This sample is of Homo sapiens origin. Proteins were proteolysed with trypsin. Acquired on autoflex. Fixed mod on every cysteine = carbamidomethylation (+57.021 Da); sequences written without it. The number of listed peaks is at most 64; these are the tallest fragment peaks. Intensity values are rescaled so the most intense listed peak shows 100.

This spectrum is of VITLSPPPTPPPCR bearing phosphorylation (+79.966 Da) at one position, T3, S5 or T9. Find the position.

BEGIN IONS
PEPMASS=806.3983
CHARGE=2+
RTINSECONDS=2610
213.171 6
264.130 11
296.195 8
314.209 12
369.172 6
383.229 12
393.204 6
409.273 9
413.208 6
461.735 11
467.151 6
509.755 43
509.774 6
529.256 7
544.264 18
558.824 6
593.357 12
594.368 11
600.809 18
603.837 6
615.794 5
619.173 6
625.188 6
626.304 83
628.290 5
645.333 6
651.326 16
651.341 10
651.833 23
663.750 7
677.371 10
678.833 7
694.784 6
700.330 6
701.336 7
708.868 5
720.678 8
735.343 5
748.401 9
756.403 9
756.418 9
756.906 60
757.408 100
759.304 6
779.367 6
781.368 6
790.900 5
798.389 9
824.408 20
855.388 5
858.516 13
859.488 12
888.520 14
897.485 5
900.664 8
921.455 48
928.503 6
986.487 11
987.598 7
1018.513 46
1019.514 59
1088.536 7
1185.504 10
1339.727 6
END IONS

It is on S5, making the peptide VITLS(+79.97)PPPTPPPCR. Evidence: b3 at 314.209 and y10 at 1185.504. Fits S5. Does not fit T3. ion(s): y9^2+ at 509.755, y8 at 921.455 and y9 at 1018.513 | fits: S5 | does not fit: T9.

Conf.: almost certain
Annotated peaks: 296.195 is b3-H2O; 314.209 is b3; 509.755 is y9^2+; 529.256 is y4; 544.264 is y10-H3PO4^2+; 593.357 is b6-H3PO4; 600.809 is y11-H3PO4^2+; 626.304 is y5; 651.341 is y12-H3PO4^2+; 700.330 is y12^2+; 757.408 is p-H3PO4^2+; 824.408 is y7; 888.520 is b9-H3PO4; 921.455 is y8; 986.487 is b9; 1018.513 is y9; 1019.514 is y9 iso1; 1185.504 is y10; 1339.727 is b13-H3PO4